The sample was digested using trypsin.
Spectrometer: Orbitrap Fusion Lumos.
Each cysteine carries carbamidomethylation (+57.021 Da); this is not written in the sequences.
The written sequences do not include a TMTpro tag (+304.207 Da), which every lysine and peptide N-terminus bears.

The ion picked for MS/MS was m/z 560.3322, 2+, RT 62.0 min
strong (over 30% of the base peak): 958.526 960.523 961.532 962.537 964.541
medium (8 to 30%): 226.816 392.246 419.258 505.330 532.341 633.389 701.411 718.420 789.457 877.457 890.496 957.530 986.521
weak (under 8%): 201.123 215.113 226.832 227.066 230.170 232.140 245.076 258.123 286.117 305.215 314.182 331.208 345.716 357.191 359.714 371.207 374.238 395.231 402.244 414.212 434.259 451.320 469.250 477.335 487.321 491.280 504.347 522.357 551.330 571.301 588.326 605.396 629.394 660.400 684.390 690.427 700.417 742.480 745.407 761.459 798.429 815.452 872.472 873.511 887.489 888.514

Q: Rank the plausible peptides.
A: NIWAVGR 0.99

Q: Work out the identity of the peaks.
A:
232.14: y2+
331.21: y3+
402.24: y4+
588.33: y5+
701.41: y6+
419.26: b1+
532.34: b2+
718.42: b3+
789.46: b4+
888.51: b5+
215.11: y2-NH3+
314.18: y3-NH3+
571.30: y5-NH3+
684.39: y6-NH3+
700.42: b3-H2O+
504.35: a2+
690.43: a3+
761.46: a4+
551.33: p-H2O++
357.19: internal-WAV
371.21: internal-IWA
414.21: internal-WAVG
305.22: tag ion

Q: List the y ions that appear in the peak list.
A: y2, y3, y4, y5 and y6.

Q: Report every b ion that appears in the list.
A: b1, b2, b3, b4 and b5.

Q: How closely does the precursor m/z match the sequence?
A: Calc. m/z 560.3333, error -2.0 ppm.